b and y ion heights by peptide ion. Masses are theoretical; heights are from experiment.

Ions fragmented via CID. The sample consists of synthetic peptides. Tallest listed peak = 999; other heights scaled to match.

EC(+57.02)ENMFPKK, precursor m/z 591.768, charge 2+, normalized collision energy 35
260.168, int 21 [y(4) 2+] | 275.208, int 129 [y(2)] | 290.081, int 109 [b(2)] | 372.261, int 999 [y(3)] | 382.710, int 41 [y(6) 2+] | 419.123, int 79 [b(3)] | 447.231, int 176 [y(7) 2+] | 519.329, int 613 [y(4)] | 527.246, int 817 [y(8) 2+] | 533.166, int 166 [b(4)]
650.369, int 132 [y(5)] | 664.207, int 141 [b(5)] | 764.412, int 349 [y(6)] | 811.275, int 266 [b(6)] | 893.455, int 288 [y(7)] | 908.328, int 68 [b(7)] | 1036.423, int 175 [b(8)] | 1053.486, int 65 [y(8)]

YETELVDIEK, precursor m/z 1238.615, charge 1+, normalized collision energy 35
389.239, int 142 [y(3)] | 394.161, int 90 [b(3)] | 504.266, int 788 [y(4)] | 523.203, int 93 [b(4)] | 603.335, int 536 [y(5)] | 636.288, int 395 [b(5)] | 716.419, int 577 [y(6)] | 735.356, int 428 [b(6)] | 845.461, int 181 [y(7)] | 850.383, int 922 [b(7)]
946.509, int 999 [y(8)] | 963.467, int 466 [b(8)] | 1075.552, int 50 [y(9)] | 1092.510, int 286 [b(9)]

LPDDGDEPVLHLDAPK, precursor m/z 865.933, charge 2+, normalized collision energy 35
244.166, int 11 [y(2)] | 315.203, int 163 [y(3)] | 326.171, int 29 [b(3)] | 430.230, int 89 [y(4)] | 441.198, int 127 [b(4)] | 495.293, int 27 [y(9) 2+] | 498.219, int 24 [b(5)] | 543.314, int 177 [y(5)] | 559.814, int 25 [y(10) 2+] | 594.780, int 71 [b(11) 2+]
613.246, int 297 [b(6)] | 617.327, int 16 [y(11) 2+] | 645.838, int 177 [y(12) 2+] | 651.322, int 12 [b(12) 2+] | 680.373, int 312 [y(6)] | 703.352, int 243 [y(13) 2+] | 708.836, int 82 [b(13) 2+] | 742.289, int 196 [b(7)] | 744.354, int 74 [b(14) 2+] | 760.865, int 386 [y(14) 2+]
792.881, int 43 [b(15) 2+] | 793.457, int 234 [y(7)] | 809.391, int 784 [y(15) 2+] | 839.342, int 57 [b(8)] | 892.525, int 56 [y(8)] | 938.410, int 90 [b(9)] | 989.578, int 999 [y(9)] | 1051.494, int 100 [b(10)] | 1118.620, int 460 [y(10)] | 1188.553, int 233 [b(11)]
1233.647, int 70 [y(11)] | 1290.669, int 334 [y(12)] | 1301.637, int 125 [b(12)] | 1405.696, int 93 [y(13)] | 1416.664, int 382 [b(13)] | 1487.701, int 302 [b(14)] | 1520.723, int 96 [y(14)] | 1584.754, int 3 [b(15)] | 1617.776, int 8 [y(15)]

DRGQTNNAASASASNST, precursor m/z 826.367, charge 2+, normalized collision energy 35
272.135, int 46 [b(2)] | 321.140, int 21 [y(3)] | 329.157, int 9 [b(3)] | 408.173, int 83 [y(4)] | 429.197, int 43 [b(8) 2+] | 457.215, int 142 [b(4)] | 479.210, int 108 [y(5)] | 543.750, int 9 [b(11) 2+] | 558.263, int 86 [b(5)] | 566.242, int 349 [y(6)]
587.266, int 27 [b(12) 2+] | 622.784, int 41 [b(13) 2+] | 637.279, int 200 [y(7)] | 666.300, int 98 [b(14) 2+] | 672.306, int 145 [b(6)] | 723.322, int 275 [b(15) 2+] | 724.311, int 531 [y(8)] | 766.838, int 904 [b(16) 2+] | 768.854, int 106 [y(16) 2+] | 786.349, int 246 [b(7)]
795.348, int 392 [y(9)] | 857.386, int 404 [b(8)] | 866.385, int 98 [y(10)] | 928.423, int 999 [b(9)] | 980.428, int 74 [y(11)] | 1015.455, int 400 [b(10)] | 1086.492, int 865 [b(11)] | 1094.471, int 65 [y(12)] | 1173.524, int 385 [b(12)] | 1195.519, int 86 [y(13)]
1244.561, int 507 [b(13)] | 1323.577, int 12 [y(14)] | 1331.594, int 185 [b(14)] | 1380.599, int 59 [y(15)] | 1445.636, int 18 [b(15)]

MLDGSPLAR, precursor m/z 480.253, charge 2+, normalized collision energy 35
175.119, int 28 [y(1)] | 245.132, int 258 [b(2)] | 246.156, int 23 [y(2)] | 272.166, int 17 [y(5) 2+] | 358.190, int 21 [y(7) 2+] | 359.240, int 12 [y(3)] | 360.159, int 102 [b(3)] | 414.732, int 75 [y(8) 2+] | 417.180, int 40 [b(4)] | 456.293, int 288 [y(4)]
504.212, int 105 [b(5)] | 543.325, int 62 [y(5)] | 600.346, int 144 [y(6)] | 601.265, int 30 [b(6)] | 714.349, int 15 [b(7)] | 715.373, int 999 [y(7)] | 785.386, int 21 [b(8)] | 828.457, int 103 [y(8)]

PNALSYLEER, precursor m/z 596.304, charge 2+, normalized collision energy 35
175.119, int 11 [y(1)] | 212.103, int 201 [b(2)] | 283.140, int 324 [b(3)] | 304.162, int 130 [y(2)] | 355.179, int 1 [y(5) 2+] | 396.224, int 158 [b(4)] | 398.695, int 1 [y(6) 2+] | 433.204, int 127 [y(3)] | 455.237, int 19 [y(7) 2+] | 483.256, int 71 [b(5)]
490.756, int 1 [y(8) 2+] | 546.288, int 173 [y(4)] | 547.777, int 22 [y(9) 2+] | 646.320, int 23 [b(6)] | 709.352, int 329 [y(5)] | 759.404, int 32 [b(7)] | 796.384, int 999 [y(6)] | 888.446, int 69 [b(8)] | 909.468, int 375 [y(7)] | 980.505, int 416 [y(8)]
1017.489, int 23 [b(9)] | 1094.548, int 129 [y(9)]

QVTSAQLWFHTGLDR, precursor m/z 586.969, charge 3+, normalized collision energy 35
175.119, int 17 [y(1)] | 202.119, int 1 [y(3) 2+] | 228.134, int 38 [b(2)] | 290.146, int 8 [y(2)] | 329.182, int 6 [b(3)] | 349.683, int 73 [y(6) 2+] | 403.230, int 20 [y(3)] | 416.214, int 2 [b(4)] | 423.217, int 124 [y(7) 2+] | 460.251, int 71 [y(4)]
487.251, int 10 [b(5)] | 516.257, int 282 [y(8) 2+] | 561.299, int 113 [y(5)] | 599.804, int 18 [b(10) 2+] | 615.310, int 4 [b(6)] | 636.828, int 246 [y(10) 2+] | 650.328, int 12 [b(11) 2+] | 672.346, int 373 [y(11) 2+] | 698.358, int 91 [y(6)] | 715.862, int 422 [y(12) 2+]
728.394, int 6 [b(7)] | 735.380, int 4 [b(13) 2+] | 766.386, int 999 [y(13) 2+] | 792.894, int 14 [b(14) 2+] | 815.920, int 14 [y(14) 2+] | 845.426, int 66 [y(7)] | 914.473, int 7 [b(8)] | 1031.506, int 18 [y(8)] | 1061.542, int 4 [b(9)] | 1144.590, int 4 [y(9)]
1272.648, int 1 [y(10)]

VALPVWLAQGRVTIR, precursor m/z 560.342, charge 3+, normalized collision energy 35
171.113, int 27 [b(2)] | 175.119, int 1 [y(1)] | 195.129, int 1 [y(3) 2+] | 284.197, int 76 [b(3)] | 288.203, int 1 [y(2)] | 322.714, int 1 [y(5) 2+] | 351.224, int 6 [y(6) 2+] | 381.250, int 3 [b(4)] | 389.251, int 2 [y(3)] | 415.254, int 10 [y(7) 2+]
450.772, int 18 [y(8) 2+] | 480.318, int 12 [b(5)] | 488.319, int 6 [y(4)] | 507.314, int 16 [y(9) 2+] | 600.354, int 54 [y(10) 2+] | 644.420, int 3 [y(5)] | 645.888, int 1 [b(12) 2+] | 649.888, int 21 [y(11) 2+] | 666.397, int 7 [b(6)] | 696.411, int 1 [b(13) 2+]
698.415, int 999 [y(12) 2+] | 701.442, int 2 [y(6)] | 754.957, int 309 [y(13) 2+] | 779.481, int 5 [b(7)] | 790.475, int 64 [y(14) 2+] | 829.500, int 1 [y(7)] | 850.519, int 3 [b(8)] | 900.537, int 1 [y(8)] | 978.577, int 1 [b(9)] | 1035.599, int 1 [b(10)]

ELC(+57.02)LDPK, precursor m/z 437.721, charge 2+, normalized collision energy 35
147.113, int 16 [y(1)] | 243.134, int 33 [b(2)] | 244.166, int 836 [y(2)] | 316.657, int 212 [y(5) 2+] | 359.193, int 999 [y(3)] | 373.199, int 9 [y(6) 2+] | 403.165, int 22 [b(3)] | 472.277, int 359 [y(4)] | 516.249, int 10 [b(4)] | 631.276, int 357 [b(5)]
632.307, int 259 [y(5)] | 728.328, int 4 [b(6)] | 745.391, int 3 [y(6)]

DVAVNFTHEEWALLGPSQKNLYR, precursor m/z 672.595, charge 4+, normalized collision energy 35
215.103, int 159 [b(2)] | 226.137, int 7 [y(3) 2+] | 274.492, int 4 [y(6) 3+] | 283.158, int 3 [y(4) 2+] | 286.140, int 114 [b(3)] | 303.503, int 5 [y(7) 3+] | 335.854, int 5 [y(8) 3+] | 338.182, int 11 [y(2)] | 347.206, int 6 [y(5) 2+] | 385.208, int 68 [b(4)]
392.556, int 8 [y(10) 3+] | 411.235, int 9 [y(6) 2+] | 430.251, int 29 [y(11) 3+] | 442.717, int 7 [b(8) 2+] | 451.266, int 16 [y(3)] | 499.251, int 18 [b(5)] | 503.277, int 193 [y(8) 2+] | 507.238, int 6 [b(9) 2+] | 515.956, int 56 [y(13) 3+] | 558.970, int 42 [y(14) 3+]
565.309, int 30 [y(4)] | 571.759, int 57 [b(10) 2+] | 588.330, int 346 [y(10) 2+] | 601.984, int 41 [y(15) 3+] | 644.872, int 281 [y(11) 2+] | 647.671, int 87 [y(16) 3+] | 664.799, int 3 [b(11) 2+] | 680.391, int 250 [y(12) 2+] | 693.404, int 26 [y(5)] | 700.318, int 207 [b(12) 2+]
708.357, int 45 [b(19) 3+] | 756.859, int 284 [b(13) 2+] | 773.430, int 187 [y(13) 2+] | 801.413, int 999 [y(20) 3+] | 821.463, int 42 [y(6)] | 837.952, int 66 [y(14) 2+] | 838.420, int 66 [b(22) 3+] | 841.912, int 85 [b(15) 2+] | 858.115, int 40 [y(22) 3+] | 884.426, int 15 [b(8)]
890.439, int 15 [b(16) 2+] | 902.473, int 48 [y(15) 2+] | 908.495, int 27 [y(7)] | 933.955, int 9 [b(17) 2+] | 971.003, int 18 [y(16) 2+] | 997.984, int 8 [b(18) 2+] | 1005.548, int 12 [y(8)] | 1013.469, int 8 [b(9)] | 1021.526, int 17 [y(17) 2+] | 1062.569, int 12 [y(9)]
1095.061, int 6 [y(18) 2+] | 1142.511, int 58 [b(10)] | 1175.595, int 4 [b(21) 2+] | 1175.653, int 4 [y(10)] | 1201.616, int 1 [y(20) 2+] | 1237.135, int 1 [y(21) 2+] | 1257.127, int 1 [b(22) 2+] | 1286.669, int 1 [y(22) 2+] | 1328.591, int 8 [b(11)] | 1359.774, int 1 [y(12)]
1399.628, int 14 [b(12)] | 1512.712, int 2 [b(13)] | 1545.854, int 1 [y(13)]

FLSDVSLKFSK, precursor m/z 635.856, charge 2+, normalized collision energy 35
234.145, int 63 [y(2)] | 261.160, int 152 [b(2)] | 348.192, int 51 [b(3)] | 381.213, int 150 [y(3)] | 404.750, int 51 [y(7) 2+] | 462.263, int 17 [y(8) 2+] | 463.219, int 105 [b(4)] | 505.779, int 570 [y(9) 2+] | 509.308, int 105 [y(4)] | 519.287, int 4 [b(9) 2+]
562.287, int 210 [b(5)] | 562.322, int 210 [y(10) 2+] | 622.392, int 91 [y(5)] | 649.319, int 22 [b(6)] | 709.424, int 424 [y(6)] | 762.403, int 41 [b(7)] | 808.493, int 240 [y(7)] | 890.498, int 30 [b(8)] | 923.520, int 160 [y(8)] | 1010.552, int 999 [y(9)]
1037.567, int 70 [b(9)] | 1123.636, int 20 [y(10)] | 1124.599, int 73 [b(10)]

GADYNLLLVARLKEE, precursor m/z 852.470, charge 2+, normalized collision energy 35
244.093, int 3 [b(3)] | 277.103, int 13 [y(2)] | 405.198, int 68 [y(3)] | 407.156, int 14 [b(4)] | 479.290, int 8 [y(8) 2+] | 518.282, int 65 [y(4)] | 521.199, int 31 [b(5)] | 535.832, int 12 [y(9) 2+] | 592.374, int 27 [y(10) 2+] | 593.833, int 35 [b(11) 2+]
634.283, int 121 [b(6)] | 649.396, int 58 [y(11) 2+] | 650.375, int 25 [b(12) 2+] | 674.383, int 363 [y(5)] | 714.422, int 52 [b(13) 2+] | 730.927, int 463 [y(12) 2+] | 745.420, int 798 [y(6)] | 747.367, int 122 [b(7)] | 778.943, int 999 [b(14) 2+] | 788.441, int 150 [y(13) 2+]
823.959, int 68 [y(14) 2+] | 844.489, int 421 [y(7)] | 860.451, int 60 [b(8)] | 957.573, int 868 [y(8)] | 959.520, int 159 [b(9)] | 1030.557, int 68 [b(10)] | 1070.657, int 645 [y(9)] | 1183.741, int 182 [y(10)] | 1186.658, int 277 [b(11)] | 1297.784, int 100 [y(11)]
1299.742, int 344 [b(12)] | 1427.837, int 110 [b(13)] | 1460.847, int 14 [y(12)] | 1556.880, int 1 [b(14)] | 1575.874, int 4 [y(13)]